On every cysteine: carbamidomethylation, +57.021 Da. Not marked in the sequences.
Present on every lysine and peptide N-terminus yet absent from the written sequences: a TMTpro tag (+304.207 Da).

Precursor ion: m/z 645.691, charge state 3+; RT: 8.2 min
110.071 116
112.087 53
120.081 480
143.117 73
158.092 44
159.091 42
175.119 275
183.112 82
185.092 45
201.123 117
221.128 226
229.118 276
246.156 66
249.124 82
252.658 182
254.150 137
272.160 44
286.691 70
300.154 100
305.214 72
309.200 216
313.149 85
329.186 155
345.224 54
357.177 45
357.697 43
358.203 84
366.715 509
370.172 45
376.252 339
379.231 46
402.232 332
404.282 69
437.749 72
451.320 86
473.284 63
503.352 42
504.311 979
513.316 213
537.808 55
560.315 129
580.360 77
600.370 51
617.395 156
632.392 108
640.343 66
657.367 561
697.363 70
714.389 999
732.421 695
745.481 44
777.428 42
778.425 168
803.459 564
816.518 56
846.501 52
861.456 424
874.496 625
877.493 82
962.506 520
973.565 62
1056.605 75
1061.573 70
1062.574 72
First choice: AQLDAAVTFGPSQVAR, 0.99
Elemental formula: C79[13C]7H140N22[15N]2O26 | Monoisotopic mass: 1934.0546 Da | Matched intensity: 77% | Bonds covered: 15 of 15 | Protein match: Arylsulfatase A (ARSA, P15289) | Location: 464-479 | Organism: Homo sapiens | Residues whose order the peaks leave open: none
Identified fragments: y7 = 714.39; b2 = 504.31; b4 = 732.42; b6 = 874.50; b5 = 803.46; y6 = 657.37; y9 = 962.51; imm(F) = 120.08; y8 = 861.46; b1 = 376.25; internal LD = 229.12; y1 = 175.12; internal TF-CO = 221.13; b3 = 617.40; y6 2+ = 329.19; internal AVT-H2O = 254.15; y5 = 560.32; internal VT = 201.12; internal LDA = 300.15; internal PSQ = 313.15; internal VT-H2O = 183.11; internal TF = 249.12; b8-H2O = 1056.61; y10 M+1 = 1062.57; cleaved tag = 305.21; y10 = 1061.57; y7-NH3 = 697.36; y2 = 246.16; y6-NH3 = 640.34; y4 = 473.28; b7 = 973.57; y3 = 345.22; imm(R-NH3) = 112.09; a6 = 846.50; b3-NH3 = 600.37; internal QLD = 357.18; internal GPSQ = 370.17; internal PS = 185.09; y1-NH3 = 158.09; internal AVT = 272.16; y7 2+ = 357.70

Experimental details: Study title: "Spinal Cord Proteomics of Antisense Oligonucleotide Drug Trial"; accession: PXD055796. The sample under study is from Homo sapiens. Sample conditions: run type: fraction series; material: spinal cord tissue; extract: high-pH reversed-phase peptide fraction; fraction: 87. Enzyme: trypsin. Precursors were fragmented using HCD; instrument: Orbitrap Astral.